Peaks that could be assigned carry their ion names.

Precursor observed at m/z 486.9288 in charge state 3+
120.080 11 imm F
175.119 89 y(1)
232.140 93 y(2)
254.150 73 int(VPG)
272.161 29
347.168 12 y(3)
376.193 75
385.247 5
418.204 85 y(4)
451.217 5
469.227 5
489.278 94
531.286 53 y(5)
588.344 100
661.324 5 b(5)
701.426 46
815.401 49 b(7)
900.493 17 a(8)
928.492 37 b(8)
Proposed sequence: EFREVPGLIADGR [99%]
Modifications: none
Calculated monoisotopic mass: 1457.7627 Da
Cleavages seen: 7 of 12
Protein: Cytidylate kinase (cmk, Q88M04)
Residues: 121-133
Taxon: Pseudomonas putida
Residues whose order the peaks leave open: E1-V5, P6-G7

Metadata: The sample is from Pseudomonas putida KT2440. Sample details: strain: PaW85 (KT2440 isogenic); material: whole cells; genotype: truA deletion; medium: M9 glucose + casamino acids; time: mid-log phase. Cleavage enzyme: trypsin. Spectra were acquired on LTQ Orbitrap XL.